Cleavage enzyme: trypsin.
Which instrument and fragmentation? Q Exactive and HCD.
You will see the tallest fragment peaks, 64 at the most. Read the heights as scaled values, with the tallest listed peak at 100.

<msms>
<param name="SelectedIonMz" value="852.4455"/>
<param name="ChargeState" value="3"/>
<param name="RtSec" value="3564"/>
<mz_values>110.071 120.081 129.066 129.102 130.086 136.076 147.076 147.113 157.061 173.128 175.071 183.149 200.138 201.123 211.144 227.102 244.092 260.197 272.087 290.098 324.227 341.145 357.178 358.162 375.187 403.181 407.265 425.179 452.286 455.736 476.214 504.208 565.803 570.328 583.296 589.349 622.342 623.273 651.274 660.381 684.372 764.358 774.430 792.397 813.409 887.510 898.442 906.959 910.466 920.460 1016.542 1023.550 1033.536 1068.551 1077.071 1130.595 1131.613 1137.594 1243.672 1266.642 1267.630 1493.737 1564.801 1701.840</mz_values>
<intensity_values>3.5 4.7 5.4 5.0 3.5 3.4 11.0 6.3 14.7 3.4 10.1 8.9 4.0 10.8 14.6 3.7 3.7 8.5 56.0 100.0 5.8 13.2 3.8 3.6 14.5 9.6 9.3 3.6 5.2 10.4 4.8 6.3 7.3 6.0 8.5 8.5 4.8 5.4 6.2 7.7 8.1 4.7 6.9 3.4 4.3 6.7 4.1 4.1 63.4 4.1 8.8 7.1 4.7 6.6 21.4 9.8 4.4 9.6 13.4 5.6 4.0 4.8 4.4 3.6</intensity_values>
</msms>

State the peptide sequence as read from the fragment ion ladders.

Charge 3+ and m/z 852.4455 put the neutral mass of the precursor at 2554.315 Da.

y ladder, starting at 19.018 for water plus a proton, read from the C-terminus:
y1 147.113: +128.095 = K
y2 260.197: +113.084 = L/I
y3 407.265: +147.068 = F
y4 570.328: +163.063 = Y
y5 684.372: +114.044 = N
y6 813.409: +129.037 = E
y7 910.466: +97.057 = P
y8 1023.550: +113.084 = L/I
y9 1137.594: +114.044 = N
y10 1266.642: +129.048 = E
y 1564.801: +298.159 = a gap that this step does not resolve
Final y -> MH+: 990.52 = a gap that this step does not resolve

Stepping through the b ions from the N-terminus, beginning from a proton (1.007):
b2 175.071: +174.064 = maybe S + S
b3 290.098: +115.027 = D
b4 403.181: +113.083 = L/I

Joining the ladders at b 403.181 and y 1564.801: 588.35 = a gap that this step does not resolve

So far the sequence reads {174.064}DL{588.35}{298.159}ENLPENYFLK, with masses in place of the unread parts. Mass does not tell L from I, so L stands for either.

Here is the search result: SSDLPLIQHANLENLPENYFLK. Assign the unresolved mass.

174.064 Da is SS, whose residues add up to 174.064.
588.35 Da is PLIQH, whose residues add up to 588.338.
298.159 Da is ANL, whose residues add up to 298.164.
Calculated mass 2554.307 Da; observed 2554.315 Da.

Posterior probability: 99%
Peak assignments:
* 110.071 = H immonium
* 120.081 = F immonium
* 129.102 = y1-H2O
* 130.086 = y1-NH3
* 136.076 = Y immonium
* 147.076 = a2
* 147.113 = y1
* 157.061 = b2-H2O
* 175.071 = b2
* 183.149 = internal LP-CO
* 211.144 = internal LP
* 227.102 = internal PE
* 244.092 = internal EN
* 260.197 = y2
* 272.087 = b3-H2O
* 290.098 = b3
* 324.227 = internal LPL
* 341.145 = internal PEN
* 357.178 = internal NLE
* 375.187 = a4
* 403.181 = b4
* 407.265 = y3
* 425.179 = internal NYF
* 452.286 = internal PLIQ
* 455.736 = y7 2+
* 504.208 = internal PENY
* 570.328 = y4
* 589.349 = internal PLIQH
* 651.274 = internal PENYF
* 660.381 = internal PLIQHA
* 684.372 = y5
* 764.358 = internal PENYFL
* 813.409 = y6
* 910.466 = y7
* 1023.550 = y8
* 1068.551 = y18-NH3 2+
* 1077.071 = y18 2+
* 1137.594 = y9
* 1266.642 = y10
* 1564.801 = y13